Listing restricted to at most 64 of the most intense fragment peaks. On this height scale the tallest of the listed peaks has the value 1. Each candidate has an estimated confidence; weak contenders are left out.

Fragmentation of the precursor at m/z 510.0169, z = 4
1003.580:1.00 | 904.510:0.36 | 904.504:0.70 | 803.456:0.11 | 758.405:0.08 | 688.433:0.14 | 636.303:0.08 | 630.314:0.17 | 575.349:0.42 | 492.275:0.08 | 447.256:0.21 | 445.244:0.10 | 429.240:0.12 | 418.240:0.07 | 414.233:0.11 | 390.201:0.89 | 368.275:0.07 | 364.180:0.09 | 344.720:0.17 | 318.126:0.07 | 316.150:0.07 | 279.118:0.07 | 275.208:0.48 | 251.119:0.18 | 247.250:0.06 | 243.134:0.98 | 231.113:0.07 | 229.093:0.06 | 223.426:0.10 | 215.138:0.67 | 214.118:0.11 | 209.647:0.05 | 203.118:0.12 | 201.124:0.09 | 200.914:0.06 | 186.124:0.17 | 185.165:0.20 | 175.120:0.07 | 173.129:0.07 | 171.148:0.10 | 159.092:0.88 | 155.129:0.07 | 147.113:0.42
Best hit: IEFMWNNVVTDIKGDKK (near certain, 99%)
Mass error: -0.8 ppm | Backbone bonds with an ion: 10 of 16 | Species: Nitrososphaera viennensis | Neutral mass: 2036.038 Da | Order not shown by the fragments: I1-E2, M4-V8, G14-D15
Peak identities: 147.11 (y1), 159.09 (imm(W)), 173.13 (int VT-CO), 186.12 (int KG), 201.12 (int VT), 214.12 (int NV), 215.14 (a2), 229.09 (int NN), 243.13 (b2), 251.12 (int FM-CO), 275.21 (y2), 279.12 (int FM), 316.15 (int VTD), 318.13 (int MW), 344.72 (y6 2+), 390.20 (b3), 414.23 (int NVVT), 429.24 (y4-H2O), 447.26 (y4), 575.35 (y5), 688.43 (y6), 803.46 (y7), 904.51 (y8), 1003.58 (y9)

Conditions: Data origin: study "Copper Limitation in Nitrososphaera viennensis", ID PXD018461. Species sampled: Nitrososphaera viennensis EN76. The digesting enzyme was trypsin. Instrument = Q Exactive Plus. Charge deconvolution was applied to those fragments whose charge was readable.